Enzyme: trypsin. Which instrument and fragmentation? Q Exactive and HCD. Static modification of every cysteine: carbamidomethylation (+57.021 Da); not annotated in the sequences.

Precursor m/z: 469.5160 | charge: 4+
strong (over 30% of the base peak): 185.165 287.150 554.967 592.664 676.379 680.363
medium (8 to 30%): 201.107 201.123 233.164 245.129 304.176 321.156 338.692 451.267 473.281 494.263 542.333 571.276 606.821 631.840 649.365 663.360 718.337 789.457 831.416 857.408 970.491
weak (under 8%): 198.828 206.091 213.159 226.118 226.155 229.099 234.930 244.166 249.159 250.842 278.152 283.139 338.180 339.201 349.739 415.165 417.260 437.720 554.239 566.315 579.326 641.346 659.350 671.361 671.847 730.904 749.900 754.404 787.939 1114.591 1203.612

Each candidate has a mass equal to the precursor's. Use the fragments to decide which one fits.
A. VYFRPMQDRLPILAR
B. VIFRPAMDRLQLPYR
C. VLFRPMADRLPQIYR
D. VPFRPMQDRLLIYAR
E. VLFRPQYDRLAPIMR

Candidate C. The matched b and y ions number 3 for A, 10 for B, 13 for C, 1 for D and 5 for E.

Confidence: confident
Labelled peaks:
y11(2+): 680.363
y5: 676.379
y13(3+): 554.967
y14(3+): 592.664
a2: 185.165
y7(2+): 473.281
y6: 789.457
int FR: 304.176
y5(2+): 338.692
y10(2+): 631.840
y3: 451.267
y2-NH3: 321.156
int PM-CO: 201.107
int PQ: 226.118
y4: 579.326
int LFR: 417.260
int LPQ: 339.201
y9(2+): 566.315
y11-H2O(2+): 671.361
y11-NH3(2+): 671.847
y5-NH3: 659.350
y12-NH3(2+): 749.900
y9-NH3: 1114.591
b2: 213.159
int PMAD: 415.165
int PM: 229.099
y2: 338.180